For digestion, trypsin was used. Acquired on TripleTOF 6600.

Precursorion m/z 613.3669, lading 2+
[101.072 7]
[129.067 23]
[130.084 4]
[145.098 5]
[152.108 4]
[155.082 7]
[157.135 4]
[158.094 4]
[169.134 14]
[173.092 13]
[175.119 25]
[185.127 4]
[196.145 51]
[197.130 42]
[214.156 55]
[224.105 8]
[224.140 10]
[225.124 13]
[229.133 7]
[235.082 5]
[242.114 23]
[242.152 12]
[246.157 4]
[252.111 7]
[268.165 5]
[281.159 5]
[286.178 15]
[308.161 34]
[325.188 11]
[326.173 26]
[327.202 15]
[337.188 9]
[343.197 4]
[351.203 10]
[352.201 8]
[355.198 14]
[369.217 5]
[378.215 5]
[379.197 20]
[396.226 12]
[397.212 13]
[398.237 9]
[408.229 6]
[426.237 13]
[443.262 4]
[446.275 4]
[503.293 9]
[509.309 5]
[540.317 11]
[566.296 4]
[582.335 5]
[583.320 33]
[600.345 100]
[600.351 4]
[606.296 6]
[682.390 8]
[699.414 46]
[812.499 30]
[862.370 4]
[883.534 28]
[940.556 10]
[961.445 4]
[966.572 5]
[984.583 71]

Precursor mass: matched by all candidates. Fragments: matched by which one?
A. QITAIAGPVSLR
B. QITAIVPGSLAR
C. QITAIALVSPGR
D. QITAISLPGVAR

B, i.e. QITAIVPGSLAR. Matched b and y ions: 7 for A, 11 for B, 7 for C and 8 for D.

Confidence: 0.99
Matched peaks:
* 600.35 = y6
* 984.58 = y10
* 214.16 = a2
* 699.41 = y7
* 197.13 = int(VP)
* 583.32 = y6-NH3
* 812.50 = y8
* 883.53 = y9
* 326.17 = b3-NH3
* 175.12 = y1
* 242.11 = int(PGS)
* 286.18 = int(ITA)
* 169.13 = int(VP-CO)
* 355.20 = int(PGSL)
* 397.21 = b4-NH3
* 426.24 = int(PGSLA)
* 225.12 = b2-NH3
* 173.09 = int(TA)
* 396.23 = b4-H2O
* 242.15 = b2
* 325.19 = b3-H2O
* 224.14 = b2-H2O
* 398.24 = y8-NH3++
* 503.29 = y5
* 682.39 = y7-NH3
* 224.11 = int(PGS-H2O)
* 155.08 = int(PG)
* 101.07 = a1
* 509.31 = b5-H2O
* 966.57 = y10-H2O
* 268.17 = int(ITA-H2O)
* 145.10 = int(TA-CO)
* 582.34 = y6-H2O
* 185.13 = int(AI)
* 343.20 = b3
* 446.28 = y4
* 158.09 = y1-NH3
* 157.14 = int(AI-CO)
* 246.16 = y2